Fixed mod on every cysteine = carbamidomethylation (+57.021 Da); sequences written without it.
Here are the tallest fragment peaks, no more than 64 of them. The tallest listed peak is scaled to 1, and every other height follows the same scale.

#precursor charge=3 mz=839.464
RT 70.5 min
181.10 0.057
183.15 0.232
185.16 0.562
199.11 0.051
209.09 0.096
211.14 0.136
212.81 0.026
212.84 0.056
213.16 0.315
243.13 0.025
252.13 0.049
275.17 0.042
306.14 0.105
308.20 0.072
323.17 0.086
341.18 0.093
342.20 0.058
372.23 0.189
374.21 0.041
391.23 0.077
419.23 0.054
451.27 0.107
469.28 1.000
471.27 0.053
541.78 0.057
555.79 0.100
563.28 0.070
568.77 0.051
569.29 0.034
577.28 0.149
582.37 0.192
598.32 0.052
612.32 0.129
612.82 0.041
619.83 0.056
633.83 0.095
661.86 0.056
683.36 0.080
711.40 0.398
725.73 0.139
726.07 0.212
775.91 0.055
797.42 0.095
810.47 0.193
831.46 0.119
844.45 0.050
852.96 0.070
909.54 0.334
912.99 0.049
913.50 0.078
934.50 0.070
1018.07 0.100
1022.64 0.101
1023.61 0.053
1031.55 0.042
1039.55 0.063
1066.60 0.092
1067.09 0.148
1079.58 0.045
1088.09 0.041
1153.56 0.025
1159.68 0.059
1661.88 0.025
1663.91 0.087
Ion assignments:
ion	m/z
internal PL-CO	183.15
a2	185.16
internal PL	211.14
b2	213.16
internal IE	243.13
internal PPG	252.13
y3	275.17
internal PPL	308.20
internal PPGA	323.17
b3	342.20
y4	372.23
internal PLY	374.21
y5	469.28
y6	582.37
y7	711.40
y20+++	725.73
y20+++ M+1	726.07
y8	810.47
y16-NH3++	844.45
y16++	852.96
y9	909.54
b8	913.50
y17++	934.50
y10	1022.64
y19++	1039.55
y20-NH3++	1079.58
y20++	1088.09
y11	1159.68
Top hit: VIEPPLYTGSK(carb)EHIVVELPPGAK
Probability: 90%
Other contenders: none close
Elemental formula: C116H186N28O34
Calculated monoisotopic mass: 2515.3686 Da
Intensity explained: 65%
Bonds covered: 15 of 22
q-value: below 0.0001
Source protein: Reelin (DPMN_131701, A0A9D4FR46)
Location: 345-367
Precursor neutral mass: 2515.370 Da

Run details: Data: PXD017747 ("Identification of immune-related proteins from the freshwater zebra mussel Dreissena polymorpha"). The biological material was derived from Dreissena polymorpha. The digestion used trypsin. Spectra from Q Exactive HF.